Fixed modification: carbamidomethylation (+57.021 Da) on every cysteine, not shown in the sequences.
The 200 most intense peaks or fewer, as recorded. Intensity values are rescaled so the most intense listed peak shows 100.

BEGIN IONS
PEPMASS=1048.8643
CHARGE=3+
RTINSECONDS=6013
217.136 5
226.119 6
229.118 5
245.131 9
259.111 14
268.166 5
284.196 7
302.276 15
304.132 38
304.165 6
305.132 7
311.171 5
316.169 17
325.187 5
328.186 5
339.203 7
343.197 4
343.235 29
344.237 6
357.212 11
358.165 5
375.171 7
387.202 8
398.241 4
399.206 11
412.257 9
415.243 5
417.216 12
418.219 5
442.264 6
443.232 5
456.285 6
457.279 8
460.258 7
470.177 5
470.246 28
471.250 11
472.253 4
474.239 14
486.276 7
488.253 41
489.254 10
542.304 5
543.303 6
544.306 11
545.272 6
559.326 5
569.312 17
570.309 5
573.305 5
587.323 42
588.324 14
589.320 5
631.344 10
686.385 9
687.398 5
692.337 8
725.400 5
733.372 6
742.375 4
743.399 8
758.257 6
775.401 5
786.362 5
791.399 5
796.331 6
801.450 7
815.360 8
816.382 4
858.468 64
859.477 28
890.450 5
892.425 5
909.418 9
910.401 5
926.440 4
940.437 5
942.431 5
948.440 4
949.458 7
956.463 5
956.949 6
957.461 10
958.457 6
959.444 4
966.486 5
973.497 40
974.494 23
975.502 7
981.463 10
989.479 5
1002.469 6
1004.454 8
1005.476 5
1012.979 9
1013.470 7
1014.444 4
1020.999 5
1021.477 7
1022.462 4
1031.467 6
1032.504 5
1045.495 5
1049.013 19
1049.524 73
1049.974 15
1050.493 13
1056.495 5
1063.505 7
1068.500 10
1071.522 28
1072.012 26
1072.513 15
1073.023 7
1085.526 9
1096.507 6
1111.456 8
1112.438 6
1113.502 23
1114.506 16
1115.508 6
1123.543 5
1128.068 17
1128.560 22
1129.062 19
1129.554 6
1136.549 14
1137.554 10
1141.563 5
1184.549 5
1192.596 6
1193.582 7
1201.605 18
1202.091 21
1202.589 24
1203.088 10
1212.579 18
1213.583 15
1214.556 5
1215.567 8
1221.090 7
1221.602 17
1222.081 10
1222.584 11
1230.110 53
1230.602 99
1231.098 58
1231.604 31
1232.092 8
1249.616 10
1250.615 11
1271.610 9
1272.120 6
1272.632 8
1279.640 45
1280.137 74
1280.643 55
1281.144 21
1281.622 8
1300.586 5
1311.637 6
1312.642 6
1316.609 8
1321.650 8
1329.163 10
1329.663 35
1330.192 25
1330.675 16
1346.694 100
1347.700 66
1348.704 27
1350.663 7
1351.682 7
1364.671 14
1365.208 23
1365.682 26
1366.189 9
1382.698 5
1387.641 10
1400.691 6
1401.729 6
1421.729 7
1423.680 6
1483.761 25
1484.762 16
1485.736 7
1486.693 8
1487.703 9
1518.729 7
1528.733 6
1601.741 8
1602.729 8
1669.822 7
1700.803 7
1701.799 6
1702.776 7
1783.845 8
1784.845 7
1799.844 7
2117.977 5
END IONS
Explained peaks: 217.14: internal-ML-CO; 245.13: internal-ML; 284.20: internal-LAV; 304.13: b3+; 304.17: internal-VGF; 305.13: b3+ isotope; 311.17: internal-NPV; 316.17: y6++; 325.19: internal-LTQ-H2O; 343.20: internal-LTQ; 343.24: y3+; 344.24: y3+ isotope; 399.21: b4-H2O+; 417.22: b4+; 418.22: b4+ isotope; 457.28: y4+; 460.26: a5+; 470.25: b5-H2O+; 471.25: b5-H2O+ isotope; 472.25: b5-H2O+ 2nd isotope; 488.25: b5+; 489.25: b5+ isotope; 544.31: y5+; 559.33: a6+; 569.31: b6-H2O+; 587.32: b6+; 588.32: b6+ isotope; 631.34: y6+; 686.39: b7+; 725.40: b8-H2O+; 733.37: y14-H2O++; 742.38: y14++; 743.40: b8+; 801.45: y8+; 858.47: y9+; 859.48: y9+ isotope; 892.43: y16++; 948.44: y17-NH3++; 956.46: y10-NH3+; 956.95: y17++; 973.50: y10+; 974.49: y10+ isotope; 975.50: y10+ 2nd isotope; 1021.00: y18++; 1071.52: y19++; 1128.07: y20++; 1128.56: y20++ isotope; 1129.06: y20++ 2nd isotope; 1129.55: y20++ 3rd isotope; 1136.55: y11+; 1137.55: y11+ isotope; 1192.60: b22-NH3++; 1201.61: y21++; 1221.09: y22-H2O++; 1221.60: y22-NH3++; 1230.11: y22++; 1230.60: y22++ isotope; 1231.10: y22++ 2nd isotope; 1231.60: y22++ 3rd isotope; 1279.64: y23++; 1280.14: y23++ isotope; 1280.64: y23++ 2nd isotope; 1281.14: y23++ 3rd isotope; 1329.16: y24++; 1329.66: y13-NH3+; 1330.68: y13-NH3+ isotope; 1346.69: y13+; 1347.70: y13+ isotope; 1348.70: y13+ 2nd isotope; 1364.67: y25++; 1483.76: y14+; 1484.76: y14+ isotope; 1669.82: y15+; 1783.85: y16+; 1784.85: y16+ isotope
Suggested sequence: TAMLAVVGFLTQENWHPLYN(deam)GGLSSNPVK
Estimated confidence: 99%
Modified residues: deamidation on N20; Chemical formula: C143H218N36O42S; Calculated monoisotopic mass: 3143.5750 Da; Precursor error: -1.3 ppm; Share of listed intensity explained: 58%; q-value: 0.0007; Order not fixed by the main ion series: T1-M3, P17-L18, G22-L23, P27-K29

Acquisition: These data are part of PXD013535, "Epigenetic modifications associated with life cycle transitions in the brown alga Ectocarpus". Sampled organism(s): Ectocarpus siliculosus. Sample conditions: strain: Ec32; material: histones from isolated nuclei; extract: acid-extracted histones, SDS-PAGE gel band, protease digest. Proteins were proteolysed with trypsin. Fragmentation was carried out by HCD, with Q Exactive HF-X as the instrument.